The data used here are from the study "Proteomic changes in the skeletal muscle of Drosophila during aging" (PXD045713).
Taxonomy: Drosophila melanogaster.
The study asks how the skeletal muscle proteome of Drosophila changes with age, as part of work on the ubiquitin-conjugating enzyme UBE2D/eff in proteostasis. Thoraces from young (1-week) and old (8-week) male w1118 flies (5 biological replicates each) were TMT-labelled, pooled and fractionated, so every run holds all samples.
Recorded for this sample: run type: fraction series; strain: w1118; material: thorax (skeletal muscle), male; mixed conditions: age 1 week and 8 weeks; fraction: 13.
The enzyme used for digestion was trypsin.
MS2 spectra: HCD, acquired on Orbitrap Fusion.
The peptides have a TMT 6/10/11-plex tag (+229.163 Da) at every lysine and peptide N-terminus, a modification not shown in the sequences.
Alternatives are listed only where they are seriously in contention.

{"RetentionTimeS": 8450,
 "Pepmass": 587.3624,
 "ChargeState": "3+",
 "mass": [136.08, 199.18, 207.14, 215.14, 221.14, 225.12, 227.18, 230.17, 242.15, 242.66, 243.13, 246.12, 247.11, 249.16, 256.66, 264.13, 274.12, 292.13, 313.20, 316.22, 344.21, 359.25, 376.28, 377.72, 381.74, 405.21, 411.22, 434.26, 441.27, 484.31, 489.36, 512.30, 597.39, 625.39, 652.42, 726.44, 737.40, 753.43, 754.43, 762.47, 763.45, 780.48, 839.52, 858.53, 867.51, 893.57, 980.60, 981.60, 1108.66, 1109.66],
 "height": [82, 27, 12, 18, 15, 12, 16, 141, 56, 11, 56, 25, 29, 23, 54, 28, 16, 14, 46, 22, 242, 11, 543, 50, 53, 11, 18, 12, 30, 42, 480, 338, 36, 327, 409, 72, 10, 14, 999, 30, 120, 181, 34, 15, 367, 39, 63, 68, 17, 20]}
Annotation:
* 376.28 = y1 +K
* 489.36 = y2 +I
* 652.42 = y3 +Y
* 780.48 = y4 +Q
* 893.57 = y5 +L
* 344.21 = b1 +N
* 441.27 = b2 +P
* 512.30 = b3 +A
* 625.39 = b4 +L
* 754.43 = b5 +E
* 867.51 = b6 +L
* 980.60 = b7 +L
* 1108.66 = b8 +Q
* 359.25 = y1-NH3
* 762.47 = y4-H2O
* 763.45 = y4-NH3
* 737.40 = b5-NH3
* 316.22 = a1
* 484.31 = a3
* 597.39 = a4
* 726.44 = a5
* 839.52 = a6
* 199.18 = internal LL-CO
* 215.14 = internal LE-CO
* 225.12 = internal LE-H2O
* 227.18 = internal LL
* 242.15 = internal LQ
* 243.13 = internal LE
* 264.13 = internal QY-CO
* 292.13 = internal QY
* 405.21 = internal LQY
* 411.22 = internal PALE
* 136.08 = immonium Y
* 230.17 = tag ion
* 981.60 = b7 isotope
* 1109.66 = b8 isotope
Rank 1: NPALELLQYIK
ID confidence: 99%
Other candidates: none close
Mods: only the fixed ones
Molecular formula: C77[13C]8H140N16[15N]2O21
Calculated monoisotopic mass: 1759.0650 Da
Bonds covered: 10 of 10
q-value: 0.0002
From protein: Small ribosomal subunit protein mS29 (mRpS29, Q9W253)
Measured neutral mass: 1759.065 Da